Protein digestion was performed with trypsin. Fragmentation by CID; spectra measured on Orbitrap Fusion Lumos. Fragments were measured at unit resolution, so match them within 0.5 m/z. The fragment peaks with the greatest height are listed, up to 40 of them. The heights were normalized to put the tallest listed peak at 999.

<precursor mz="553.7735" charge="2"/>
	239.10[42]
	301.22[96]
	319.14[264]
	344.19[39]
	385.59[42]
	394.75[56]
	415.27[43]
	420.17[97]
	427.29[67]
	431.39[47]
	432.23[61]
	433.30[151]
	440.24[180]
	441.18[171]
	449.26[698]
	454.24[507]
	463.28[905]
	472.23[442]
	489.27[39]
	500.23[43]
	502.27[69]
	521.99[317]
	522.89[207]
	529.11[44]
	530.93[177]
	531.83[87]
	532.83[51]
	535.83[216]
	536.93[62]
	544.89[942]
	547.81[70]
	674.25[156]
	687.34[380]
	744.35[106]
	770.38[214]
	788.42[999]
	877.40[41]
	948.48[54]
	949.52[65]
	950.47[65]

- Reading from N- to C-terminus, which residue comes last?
  Y, tyrosine.

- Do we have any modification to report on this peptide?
  Yes. Modification entry: a TMT 6/10/11-plex tag on the N-terminus.

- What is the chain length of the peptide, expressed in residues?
  Number of residues: 8.

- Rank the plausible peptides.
  [+229.1629]-NASGQTHY - firm

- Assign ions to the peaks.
  301.22	y2-H2O
319.14	y2
344.19	b1
415.27	b2
420.17	y3
463.28	b7++
502.27	b3
544.89	precursor-H2O++
674.25	y6-H2O
687.34	b5
770.38	b6-H2O
788.42	b6

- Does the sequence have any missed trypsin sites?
  Missed cleavages: none.

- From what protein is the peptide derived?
  E3 ubiquitin-protein ligase (Hectd1, D3ZLS5), residues 1221 to 1228 (not unique: other genes encoding it, 1).

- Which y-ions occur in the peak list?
  y2 and y3.